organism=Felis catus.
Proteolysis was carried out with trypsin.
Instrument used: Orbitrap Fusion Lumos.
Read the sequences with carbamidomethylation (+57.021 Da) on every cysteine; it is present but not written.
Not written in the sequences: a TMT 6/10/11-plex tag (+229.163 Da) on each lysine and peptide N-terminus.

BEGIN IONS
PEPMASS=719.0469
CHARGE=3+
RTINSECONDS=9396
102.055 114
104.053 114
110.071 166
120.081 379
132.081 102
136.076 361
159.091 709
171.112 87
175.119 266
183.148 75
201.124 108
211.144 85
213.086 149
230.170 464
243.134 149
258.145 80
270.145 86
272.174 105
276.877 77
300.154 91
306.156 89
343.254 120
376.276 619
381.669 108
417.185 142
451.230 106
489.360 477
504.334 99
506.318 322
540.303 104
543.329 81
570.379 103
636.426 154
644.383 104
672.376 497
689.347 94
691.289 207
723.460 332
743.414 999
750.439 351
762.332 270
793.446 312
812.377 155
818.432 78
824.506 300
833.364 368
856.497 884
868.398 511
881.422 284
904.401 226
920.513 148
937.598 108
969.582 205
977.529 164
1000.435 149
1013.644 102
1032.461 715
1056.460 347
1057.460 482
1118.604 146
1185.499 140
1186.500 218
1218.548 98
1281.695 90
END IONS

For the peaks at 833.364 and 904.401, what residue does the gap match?
A residue mass of 71.037, that of alanine (A), matches the observed gap of 71.037.

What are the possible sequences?
DCGEAAAQWITSFLK [firm]

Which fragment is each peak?
102.06: imm. E
120.08: imm. F
159.09: imm. W
230.17: intact tag
376.28: y1
489.36: y2
636.43: y3
691.29: b4
723.46: y4
762.33: b5
824.51: y5
833.36: b6
904.40: b7
937.60: y6
1032.46: b8
1218.55: b9

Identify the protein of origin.
MOSC domain-containing protein (MTARC2, A0ABI7W3A5), residues 164 to 178.

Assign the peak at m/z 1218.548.
For m/z 1218.548, the assignment is b9: the first 9 residues (DCGEAAAQW), charge 1+.